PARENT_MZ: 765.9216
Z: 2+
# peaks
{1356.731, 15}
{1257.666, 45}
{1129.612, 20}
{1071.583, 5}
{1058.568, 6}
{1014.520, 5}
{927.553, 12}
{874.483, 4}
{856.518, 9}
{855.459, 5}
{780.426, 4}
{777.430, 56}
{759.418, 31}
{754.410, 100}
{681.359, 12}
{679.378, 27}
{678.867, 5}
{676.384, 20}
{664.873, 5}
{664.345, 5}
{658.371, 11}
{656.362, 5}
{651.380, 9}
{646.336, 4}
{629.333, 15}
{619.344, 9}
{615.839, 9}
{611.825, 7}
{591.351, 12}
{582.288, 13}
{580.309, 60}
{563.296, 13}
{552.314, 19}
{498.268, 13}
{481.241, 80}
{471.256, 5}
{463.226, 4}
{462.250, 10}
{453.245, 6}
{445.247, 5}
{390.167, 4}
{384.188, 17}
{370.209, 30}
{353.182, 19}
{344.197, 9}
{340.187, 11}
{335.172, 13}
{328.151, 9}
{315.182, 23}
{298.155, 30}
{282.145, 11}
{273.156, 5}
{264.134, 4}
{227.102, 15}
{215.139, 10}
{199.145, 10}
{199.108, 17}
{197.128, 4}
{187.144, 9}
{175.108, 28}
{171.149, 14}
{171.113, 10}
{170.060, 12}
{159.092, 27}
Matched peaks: 159.092 = immonium W, 171.113 = internal-TP-CO, 171.149 = internal-VV-CO, 175.108 = y2, 187.144 = internal-TI-CO, 197.128 = internal-TI-H2O, 199.108 = internal-TP, 199.145 = internal-VV, 215.139 = internal-TI, 264.134 = internal-PPS-H2O, 282.145 = internal-PPS, 298.155 = b2-NH3, 315.182 = b2, 353.182 = internal-PPSA, 384.188 = internal-PSAQ, 462.250 = b3, 481.241 = internal-PPSAQ, 563.296 = b4, 580.309 = internal-PPSAQV, 629.333 = b11²⁺, 658.371 = b5-H2O, 676.384 = b5, 678.867 = b12²⁺, 754.410 = y8, 759.418 = b6-H2O, 777.430 = b6, 855.459 = y9, 874.483 = b7, 1058.568 = b9, 1129.612 = b10, 1257.666 = b11, 1356.731 = b12
Proposed peptides: {"WKFTITPPSAQVVG": 0.99}
Molecular formula: C73H111N17O19; Calculated mass: 1529.8242 Da; Precursor mass error: +2.9 ppm; Intensity explained: 70%; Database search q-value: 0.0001; Species: Mus musculus; Precursor neutral mass: 1529.829 Da

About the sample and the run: The peptides were analyzed without enzymatic digestion. Acquisition was done on Q Exactive.